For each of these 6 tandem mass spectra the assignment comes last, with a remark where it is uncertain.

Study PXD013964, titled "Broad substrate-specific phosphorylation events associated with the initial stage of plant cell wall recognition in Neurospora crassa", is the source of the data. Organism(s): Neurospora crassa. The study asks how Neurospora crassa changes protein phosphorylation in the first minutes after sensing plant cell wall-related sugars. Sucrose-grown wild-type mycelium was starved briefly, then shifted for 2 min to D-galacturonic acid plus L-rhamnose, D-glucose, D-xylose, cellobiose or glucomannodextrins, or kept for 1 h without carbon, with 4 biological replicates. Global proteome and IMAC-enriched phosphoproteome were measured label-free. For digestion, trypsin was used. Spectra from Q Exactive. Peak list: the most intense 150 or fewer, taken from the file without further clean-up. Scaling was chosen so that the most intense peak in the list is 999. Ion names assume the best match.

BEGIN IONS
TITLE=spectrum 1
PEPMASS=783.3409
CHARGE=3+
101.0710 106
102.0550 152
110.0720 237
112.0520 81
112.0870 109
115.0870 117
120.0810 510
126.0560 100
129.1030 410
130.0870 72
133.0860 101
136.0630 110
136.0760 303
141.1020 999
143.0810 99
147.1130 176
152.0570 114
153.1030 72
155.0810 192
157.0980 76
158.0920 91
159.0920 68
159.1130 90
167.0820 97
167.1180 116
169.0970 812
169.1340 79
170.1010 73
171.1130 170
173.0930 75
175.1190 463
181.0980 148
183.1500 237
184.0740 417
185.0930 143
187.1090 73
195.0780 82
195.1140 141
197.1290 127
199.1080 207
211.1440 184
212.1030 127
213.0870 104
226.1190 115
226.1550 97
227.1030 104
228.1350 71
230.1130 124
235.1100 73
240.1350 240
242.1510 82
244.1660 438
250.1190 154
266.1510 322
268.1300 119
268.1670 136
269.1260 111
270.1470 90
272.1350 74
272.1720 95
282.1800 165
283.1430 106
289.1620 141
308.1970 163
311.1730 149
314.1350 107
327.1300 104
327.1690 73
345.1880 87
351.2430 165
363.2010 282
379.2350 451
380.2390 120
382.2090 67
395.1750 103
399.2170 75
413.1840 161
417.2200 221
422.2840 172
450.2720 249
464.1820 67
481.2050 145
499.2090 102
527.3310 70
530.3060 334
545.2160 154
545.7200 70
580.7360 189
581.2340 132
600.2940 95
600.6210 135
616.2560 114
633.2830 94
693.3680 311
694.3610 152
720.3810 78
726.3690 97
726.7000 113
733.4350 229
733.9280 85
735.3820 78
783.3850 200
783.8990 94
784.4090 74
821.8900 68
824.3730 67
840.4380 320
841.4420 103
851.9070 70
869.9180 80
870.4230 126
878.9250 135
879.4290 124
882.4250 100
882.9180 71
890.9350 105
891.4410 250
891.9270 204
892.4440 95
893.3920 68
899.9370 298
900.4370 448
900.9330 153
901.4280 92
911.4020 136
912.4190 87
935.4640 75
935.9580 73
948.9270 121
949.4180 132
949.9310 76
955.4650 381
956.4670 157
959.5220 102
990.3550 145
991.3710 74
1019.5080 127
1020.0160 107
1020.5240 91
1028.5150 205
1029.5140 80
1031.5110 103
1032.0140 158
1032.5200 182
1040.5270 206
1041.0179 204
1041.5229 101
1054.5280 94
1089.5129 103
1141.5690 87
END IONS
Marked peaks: immonium Q (101.0710), a1+ (102.0550), immonium R-NH3 (112.0870), immonium F (120.0810), immonium Y (136.0760), y1-NH3+ (158.0920), y1+ (175.1190), b2-H2O+ (213.0870), y2-NH3+ (272.1350), y2+ (289.1620), b3-H2O+ (327.1300), int PPMS (413.1840), y3+ (417.2200), b5-H3PO4+ (499.2090), y4+ (530.3060), y5+ (693.3680), y6+ (840.4380), y6+ isotope (841.4420), b9-H3PO4+ (911.4020), y7+ (955.4650), y7+ isotope (956.4670), y8+ (1054.5280), y9+ (1141.5690)
Match: ETNAT[+79.9663]PPMSPTSVDFYLQNR (confidence 65%); alternatively ETNATPPMS[+79.9663]PTSVDFYLQNR (confidence 20%)
These differ only in where the modification sits.
Neutral mass: 2347.001 Da

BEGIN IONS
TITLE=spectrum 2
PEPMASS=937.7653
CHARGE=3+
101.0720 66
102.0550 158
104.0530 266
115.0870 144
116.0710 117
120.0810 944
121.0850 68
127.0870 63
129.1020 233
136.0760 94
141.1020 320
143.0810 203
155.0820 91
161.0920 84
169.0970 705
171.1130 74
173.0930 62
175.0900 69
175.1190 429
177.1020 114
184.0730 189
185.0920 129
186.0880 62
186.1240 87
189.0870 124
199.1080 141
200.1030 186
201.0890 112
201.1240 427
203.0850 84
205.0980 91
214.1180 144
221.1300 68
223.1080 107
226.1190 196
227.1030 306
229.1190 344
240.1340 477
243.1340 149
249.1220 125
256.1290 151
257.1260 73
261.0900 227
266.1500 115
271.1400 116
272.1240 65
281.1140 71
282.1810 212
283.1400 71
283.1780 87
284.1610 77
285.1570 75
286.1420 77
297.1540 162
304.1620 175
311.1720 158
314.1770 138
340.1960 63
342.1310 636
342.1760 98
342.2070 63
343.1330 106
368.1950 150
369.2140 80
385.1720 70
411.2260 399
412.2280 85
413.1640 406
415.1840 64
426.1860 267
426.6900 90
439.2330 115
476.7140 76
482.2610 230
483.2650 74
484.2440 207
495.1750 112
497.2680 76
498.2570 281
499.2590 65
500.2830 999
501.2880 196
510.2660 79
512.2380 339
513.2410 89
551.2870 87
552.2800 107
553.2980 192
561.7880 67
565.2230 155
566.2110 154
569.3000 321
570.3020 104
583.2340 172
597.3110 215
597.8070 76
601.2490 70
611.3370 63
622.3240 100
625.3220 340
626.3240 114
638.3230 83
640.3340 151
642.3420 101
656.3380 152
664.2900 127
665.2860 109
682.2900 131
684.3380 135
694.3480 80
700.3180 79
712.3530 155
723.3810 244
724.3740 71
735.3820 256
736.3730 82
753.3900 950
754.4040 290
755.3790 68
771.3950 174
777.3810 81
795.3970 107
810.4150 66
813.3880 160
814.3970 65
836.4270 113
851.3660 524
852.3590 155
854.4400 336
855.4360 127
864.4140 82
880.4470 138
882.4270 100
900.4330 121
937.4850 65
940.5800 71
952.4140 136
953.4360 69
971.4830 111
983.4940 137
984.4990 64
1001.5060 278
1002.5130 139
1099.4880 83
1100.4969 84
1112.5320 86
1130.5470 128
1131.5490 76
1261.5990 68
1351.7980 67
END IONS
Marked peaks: immonium E (102.0550), immonium M (104.0530), immonium F (120.0810), immonium F isotope (121.0850), a2+ (161.0920), y1+ (175.1190), b2+ (189.0870), int SPA (256.1290), int EAA (272.1240), int PAL (282.1810), y5-H3PO4++ (285.1570), b3+ (286.1420), y2+ (304.1620), int PED (342.1310), int PED isotope (343.1330), int LSPA (369.2140), int PALE (411.2260), int PALE isotope (412.2280), int PEDA (413.1640), b4+ (415.1840), y7++ (426.1860), y7++ isotope (426.6900), y8++ (476.7140), int PALEA (482.2610), int PALEA isotope (483.2650), y4+ (500.2830), y4+ isotope (501.2880), int PEDAV (512.2380), int PEDAV isotope (513.2410), int PALEAA (553.2980), y5-H3PO4+ (569.3000), y5-H3PO4+ isotope (570.3020), b6-H2O+ (583.2340), b6+ (601.2490), int PEDAVL (625.3220), int PEDAVL isotope (626.3240), y6-H3PO4+ (656.3380), b7+ (700.3180), y7-H3PO4+ (753.3900), y7+ (851.3660), y8-H3PO4+ (854.4400), y8-H3PO4+ isotope (855.4360), b9-H2O+ (882.4270), b9+ (900.4330), y8+ (952.4140), y9-H3PO4+ (1001.5060), y9-H3PO4+ isotope (1002.5130), y9+ (1099.4880), y9+ isotope (1100.4969), y10-H3PO4+ (1130.5470), y10-H3PO4+ isotope (1131.5490), y11-H3PO4+ (1261.5990)
Match: STPEDAVLSPALEAAMEFTPSS[+79.9663]PVER (confidence 85%)
Calculated monoisotopic mass: 2810.2722 Da
Taxon: Neurospora crassa
Neutral mass: 2810.274 Da

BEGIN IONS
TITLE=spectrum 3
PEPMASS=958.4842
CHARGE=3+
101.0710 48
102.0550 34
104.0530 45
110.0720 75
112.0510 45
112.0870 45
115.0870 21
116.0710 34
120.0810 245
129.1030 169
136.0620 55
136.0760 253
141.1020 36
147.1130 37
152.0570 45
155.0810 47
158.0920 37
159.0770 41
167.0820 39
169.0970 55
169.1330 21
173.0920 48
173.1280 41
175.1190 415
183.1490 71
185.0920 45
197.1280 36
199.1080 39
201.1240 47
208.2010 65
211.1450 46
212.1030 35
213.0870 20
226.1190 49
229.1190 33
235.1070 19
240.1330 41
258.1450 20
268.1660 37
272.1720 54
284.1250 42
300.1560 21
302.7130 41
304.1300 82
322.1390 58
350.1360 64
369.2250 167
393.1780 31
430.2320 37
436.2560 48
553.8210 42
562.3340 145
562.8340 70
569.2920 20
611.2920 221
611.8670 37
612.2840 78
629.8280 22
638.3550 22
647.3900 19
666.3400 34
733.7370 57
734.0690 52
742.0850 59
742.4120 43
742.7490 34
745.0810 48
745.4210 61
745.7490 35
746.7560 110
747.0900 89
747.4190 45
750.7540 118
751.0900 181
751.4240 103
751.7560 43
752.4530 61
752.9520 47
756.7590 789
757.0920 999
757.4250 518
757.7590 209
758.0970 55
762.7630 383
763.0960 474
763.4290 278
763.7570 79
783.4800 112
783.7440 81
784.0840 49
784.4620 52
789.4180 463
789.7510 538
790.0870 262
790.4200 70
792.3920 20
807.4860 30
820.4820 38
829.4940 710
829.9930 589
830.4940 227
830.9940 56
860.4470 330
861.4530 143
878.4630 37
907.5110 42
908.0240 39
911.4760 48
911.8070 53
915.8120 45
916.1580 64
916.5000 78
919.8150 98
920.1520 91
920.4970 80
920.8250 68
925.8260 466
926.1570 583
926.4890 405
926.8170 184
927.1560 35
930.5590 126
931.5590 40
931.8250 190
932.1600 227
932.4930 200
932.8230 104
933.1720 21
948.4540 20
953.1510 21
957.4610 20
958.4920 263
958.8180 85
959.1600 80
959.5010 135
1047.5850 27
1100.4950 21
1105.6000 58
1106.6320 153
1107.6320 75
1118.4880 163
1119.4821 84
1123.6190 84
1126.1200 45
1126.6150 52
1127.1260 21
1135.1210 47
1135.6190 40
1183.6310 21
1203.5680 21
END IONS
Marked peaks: immonium R-NH3 (112.0870), immonium Y (136.0760), y1-NH3+ (158.0920), b2+ (159.0770), y1+ (175.1190), int GPL (268.1660), int ADP (284.1250), int TPT (300.1560), b3-H2O+ (304.1300), b3+ (322.1390), int YAD (350.1360), b4+ (393.1780), int PGPLA (436.2560), y10-NH3++ (553.8210), y10++ (562.3340), y10++ isotope (562.8340), y11++ (611.8670), y12++ (647.3900), y14++ (752.4530), y14++ isotope (752.9520), y7+ (783.4800), y16-H2O++ (820.4820), y16++ (829.4940), y16++ isotope (829.9930), y16++ 2nd isotope (830.4940), y16++ 3rd isotope (830.9940), y18-H3PO4++ (907.5110), parent-H3PO4+++ (925.8260), parent-H3PO4+++ isotope (926.1570), parent-H3PO4+++ 2nd isotope (926.4890), parent-H3PO4+++ 3rd isotope (926.8170), y10-NH3+ (1106.6320), y10-NH3+ isotope (1107.6320), b12-H3PO4+ (1118.4880), b12-H3PO4+ isotope (1119.4821), y23++ (1183.6310)
Match: ASYADPGSGRSS[+79.9663]PGPLAVPSRPVTPTLR (confidence 80%); alternatively ASYADPGSGRS[+79.9663]SPGPLAVPSRPVTPTLR (confidence 5%)
These differ only in where the modification sits.
Taxon: Neurospora crassa
Neutral mass: 2872.431 Da

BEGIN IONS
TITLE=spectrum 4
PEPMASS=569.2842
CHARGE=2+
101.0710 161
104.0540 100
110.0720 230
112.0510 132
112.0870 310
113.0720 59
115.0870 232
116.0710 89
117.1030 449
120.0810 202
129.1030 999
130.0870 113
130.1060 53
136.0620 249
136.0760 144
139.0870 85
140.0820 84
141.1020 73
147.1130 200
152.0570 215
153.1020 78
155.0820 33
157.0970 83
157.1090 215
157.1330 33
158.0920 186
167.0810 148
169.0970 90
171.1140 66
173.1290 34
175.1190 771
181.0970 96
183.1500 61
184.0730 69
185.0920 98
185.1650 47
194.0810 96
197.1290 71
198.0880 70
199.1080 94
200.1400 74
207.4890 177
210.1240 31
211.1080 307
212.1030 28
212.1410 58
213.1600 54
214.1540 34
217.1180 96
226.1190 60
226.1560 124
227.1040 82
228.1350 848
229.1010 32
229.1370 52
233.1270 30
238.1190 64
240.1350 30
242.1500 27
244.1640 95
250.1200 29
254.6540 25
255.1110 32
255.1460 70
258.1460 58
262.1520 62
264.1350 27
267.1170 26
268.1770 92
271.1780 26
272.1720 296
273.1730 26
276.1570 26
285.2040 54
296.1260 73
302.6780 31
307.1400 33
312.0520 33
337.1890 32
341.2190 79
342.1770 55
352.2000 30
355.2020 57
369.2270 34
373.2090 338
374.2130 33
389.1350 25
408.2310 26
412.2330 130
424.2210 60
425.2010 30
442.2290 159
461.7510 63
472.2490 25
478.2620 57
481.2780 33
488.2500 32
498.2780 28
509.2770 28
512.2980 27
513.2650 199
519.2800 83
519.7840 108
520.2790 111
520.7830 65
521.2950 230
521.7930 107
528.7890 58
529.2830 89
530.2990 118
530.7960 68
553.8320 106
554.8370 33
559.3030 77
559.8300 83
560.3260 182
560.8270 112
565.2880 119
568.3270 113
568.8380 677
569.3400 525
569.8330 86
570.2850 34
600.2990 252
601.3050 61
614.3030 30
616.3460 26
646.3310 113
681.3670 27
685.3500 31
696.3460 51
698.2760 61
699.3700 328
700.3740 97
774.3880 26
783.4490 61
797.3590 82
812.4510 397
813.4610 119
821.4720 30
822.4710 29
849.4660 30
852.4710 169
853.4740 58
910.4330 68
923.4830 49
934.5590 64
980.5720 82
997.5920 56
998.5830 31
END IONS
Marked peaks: immonium Q (101.0710), y1-H2O+ (129.1030), y1-NH3+ (130.0870), y1-H2O+ isotope (130.1060), y1+ (147.1130), a2+ (200.1400), b2-H2O+ (210.1240), b2-NH3+ (211.1080), b2+ (228.1350), b2+ isotope (229.1370), y2-H2O+ (258.1460), y2+ (276.1570), b3+ (341.2190), y3-H2O+ (355.2020), y3+ (373.2090), y3+ isotope (374.2130), y4-H3PO4+ (442.2290), y5-H3PO4+ (513.2650), y6-H3PO4+ (600.2990), y6-H3PO4+ isotope (601.3050), y6+ (698.2760), y7-H3PO4+ (699.3700), y7-H3PO4+ isotope (700.3740), y8-H3PO4+ (812.4510), y8-H3PO4+ isotope (813.4610), y8+ (910.4330)
Match: VQIVSAS[+79.9663]PEK (confidence 90%)
Calculated monoisotopic mass: 1136.5479 Da
Taxon: Neurospora crassa
Neutral mass: 1136.554 Da

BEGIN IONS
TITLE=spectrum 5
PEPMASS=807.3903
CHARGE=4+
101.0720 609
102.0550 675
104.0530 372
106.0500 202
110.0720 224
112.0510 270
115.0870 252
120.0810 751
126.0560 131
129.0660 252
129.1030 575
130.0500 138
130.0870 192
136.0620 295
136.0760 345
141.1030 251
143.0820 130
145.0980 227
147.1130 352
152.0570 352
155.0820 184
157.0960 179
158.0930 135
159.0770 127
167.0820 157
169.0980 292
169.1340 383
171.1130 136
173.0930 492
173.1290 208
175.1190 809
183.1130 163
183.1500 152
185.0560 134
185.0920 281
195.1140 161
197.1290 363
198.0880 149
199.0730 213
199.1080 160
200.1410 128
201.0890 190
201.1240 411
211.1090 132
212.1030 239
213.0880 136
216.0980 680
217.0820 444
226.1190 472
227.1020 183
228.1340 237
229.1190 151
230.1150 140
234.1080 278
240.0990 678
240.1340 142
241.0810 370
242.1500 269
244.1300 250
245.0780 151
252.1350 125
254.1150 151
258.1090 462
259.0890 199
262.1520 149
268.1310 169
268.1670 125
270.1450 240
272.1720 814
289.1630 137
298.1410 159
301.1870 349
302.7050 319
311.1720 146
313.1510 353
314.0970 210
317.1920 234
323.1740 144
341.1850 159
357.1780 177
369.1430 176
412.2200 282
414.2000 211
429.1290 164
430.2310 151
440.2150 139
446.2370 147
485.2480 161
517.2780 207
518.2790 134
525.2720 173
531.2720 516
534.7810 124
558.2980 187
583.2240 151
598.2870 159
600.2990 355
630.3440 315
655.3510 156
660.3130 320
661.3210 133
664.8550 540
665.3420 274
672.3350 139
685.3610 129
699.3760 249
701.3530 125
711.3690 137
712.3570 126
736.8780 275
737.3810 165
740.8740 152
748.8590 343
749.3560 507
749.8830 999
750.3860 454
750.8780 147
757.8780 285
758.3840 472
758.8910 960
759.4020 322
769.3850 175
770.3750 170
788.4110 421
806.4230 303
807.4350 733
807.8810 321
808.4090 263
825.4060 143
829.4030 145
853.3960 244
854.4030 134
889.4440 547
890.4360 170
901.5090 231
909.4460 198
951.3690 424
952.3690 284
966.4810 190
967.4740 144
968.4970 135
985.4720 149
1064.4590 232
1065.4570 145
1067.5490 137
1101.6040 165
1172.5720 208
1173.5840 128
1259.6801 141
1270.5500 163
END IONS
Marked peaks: immonium Q (101.0720), immonium F (120.0810), a2+ (145.0980), b2-H2O+ (155.0820), y1-NH3+ (158.0930), b2+ (173.0930), y1+ (175.1190), b3-H2O+ (226.1190), b3+ (244.1300), y2+ (272.1720), b4-H2O+ (313.1510), b5-H2O+ (412.2200), b5+ (430.2310), y5-H3PO4+ (485.2480), y5+ (583.2240), y7-H3PO4+ (685.3610), b8+ (701.3530), b9-H2O+ (770.3750), y11-H3PO4+ (1172.5720), y11-H3PO4+ isotope (1173.5840), y11+ (1270.5500)
Match: TAASVPSSSLQVPSTQSSIQPQFDSLGSS[+79.9663]PR (confidence 30%); alternatively TAASVPSSSLQVPSTQSSIQPQFDSLGS[+79.9663]SPR (confidence 20%); alternatively TAASVPSSSLQVPSTQSSIQPQFDS[+79.9663]LGSSPR (confidence 10%)
These differ only in where the modification sits.
Neutral mass: 3225.532 Da

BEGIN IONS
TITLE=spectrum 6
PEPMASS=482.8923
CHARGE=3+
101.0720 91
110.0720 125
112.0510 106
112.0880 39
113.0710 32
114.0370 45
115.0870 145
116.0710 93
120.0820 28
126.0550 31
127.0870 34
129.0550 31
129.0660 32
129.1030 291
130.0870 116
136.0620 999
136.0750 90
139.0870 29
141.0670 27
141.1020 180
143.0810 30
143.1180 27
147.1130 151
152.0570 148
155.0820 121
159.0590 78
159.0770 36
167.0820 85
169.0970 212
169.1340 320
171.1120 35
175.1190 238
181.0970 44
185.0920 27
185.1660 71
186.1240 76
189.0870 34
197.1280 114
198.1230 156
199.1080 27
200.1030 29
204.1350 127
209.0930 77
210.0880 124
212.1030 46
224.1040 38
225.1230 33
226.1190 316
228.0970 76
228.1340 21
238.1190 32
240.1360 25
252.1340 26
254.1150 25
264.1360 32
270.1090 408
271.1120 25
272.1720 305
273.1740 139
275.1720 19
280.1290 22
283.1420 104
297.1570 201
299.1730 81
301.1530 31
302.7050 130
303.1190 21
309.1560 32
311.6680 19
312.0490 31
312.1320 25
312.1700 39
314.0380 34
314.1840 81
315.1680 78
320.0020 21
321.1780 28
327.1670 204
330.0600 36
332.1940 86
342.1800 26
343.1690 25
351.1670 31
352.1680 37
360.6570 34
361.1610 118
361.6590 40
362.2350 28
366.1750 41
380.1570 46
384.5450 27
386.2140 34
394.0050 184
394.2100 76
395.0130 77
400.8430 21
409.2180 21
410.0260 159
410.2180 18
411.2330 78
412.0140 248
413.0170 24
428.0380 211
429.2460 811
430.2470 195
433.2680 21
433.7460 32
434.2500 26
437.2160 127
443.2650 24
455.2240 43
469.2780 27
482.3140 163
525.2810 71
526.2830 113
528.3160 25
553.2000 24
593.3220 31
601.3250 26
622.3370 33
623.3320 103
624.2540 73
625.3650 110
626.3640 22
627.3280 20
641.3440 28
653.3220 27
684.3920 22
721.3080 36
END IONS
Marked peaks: immonium Q (101.0720), y1-H2O+ (129.1030), y1-NH3+ (130.0870), b2-H2O+ (141.0670), y1+ (147.1130), b2+ (159.0770), y2-H2O+ (186.1240), y2+ (204.1350), b3-H3PO4+ (228.0970), y3-H2O+ (314.1840), y3-NH3+ (315.1680), b4-H3PO4+ (327.1670), y3+ (332.1940), y4-H2O+ (411.2330), y4+ (429.2460), y4+ isotope (430.2470), b5-H3PO4+ (455.2240), y5+ (528.3160), b5+ (553.2000), y6+ (625.3650), y6+ isotope (626.3640)
Match: ASS[+79.9663]VQPGDPVPQGK (confidence 85%); alternatively AS[+79.9663]SVQPGDPVPQGK (confidence 15%)
These differ only in where the modification sits.
Calculated monoisotopic mass: 1445.6552 Da
Taxon: Neurospora crassa
Neutral mass: 1445.655 Da